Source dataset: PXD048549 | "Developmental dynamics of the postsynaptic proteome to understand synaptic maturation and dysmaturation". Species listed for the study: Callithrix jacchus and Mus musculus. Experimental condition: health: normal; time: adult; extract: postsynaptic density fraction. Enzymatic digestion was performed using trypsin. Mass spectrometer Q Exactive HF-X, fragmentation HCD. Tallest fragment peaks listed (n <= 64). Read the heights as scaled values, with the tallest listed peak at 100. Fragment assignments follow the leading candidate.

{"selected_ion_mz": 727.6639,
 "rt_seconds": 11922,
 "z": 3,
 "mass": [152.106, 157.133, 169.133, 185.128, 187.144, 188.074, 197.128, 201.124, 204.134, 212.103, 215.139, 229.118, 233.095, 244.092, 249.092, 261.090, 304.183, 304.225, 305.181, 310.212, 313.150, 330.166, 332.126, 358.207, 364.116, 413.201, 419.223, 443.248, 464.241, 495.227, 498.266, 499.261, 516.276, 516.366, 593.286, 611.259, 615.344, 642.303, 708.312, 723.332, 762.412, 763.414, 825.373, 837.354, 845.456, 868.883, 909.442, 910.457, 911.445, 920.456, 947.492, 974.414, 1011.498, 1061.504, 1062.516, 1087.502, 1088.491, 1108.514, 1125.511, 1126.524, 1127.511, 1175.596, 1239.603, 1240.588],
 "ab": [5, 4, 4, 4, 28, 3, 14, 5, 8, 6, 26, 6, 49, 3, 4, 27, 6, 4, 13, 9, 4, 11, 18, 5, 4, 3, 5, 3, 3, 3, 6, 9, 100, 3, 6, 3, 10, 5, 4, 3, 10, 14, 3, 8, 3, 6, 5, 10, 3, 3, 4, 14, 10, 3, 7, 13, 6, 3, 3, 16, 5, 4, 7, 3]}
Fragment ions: y4 = 464.241 | y5 +E = 593.286 | y6 +D = 708.312 | y7 +E = 837.354 | y8 +H = 974.414 | y9 +L = 1087.502 | y14++ = 825.373 | y15++ +S = 868.883 | b2 +C[+58.0055]V = 261.090 | b3 +A = 332.126 | a2 = 233.095
Hits: {"C[+58.0055]VALSGYDQVLHEDETTSR": "99%"}
PTMs: carboxymethylation on C1; Calculated mass: 2179.9692 Da; Mass error: +0.3 ppm; Explained intensity: 25%; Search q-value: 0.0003; Species: Callithrix jacchus; Cleavage: one end was not made by the enzyme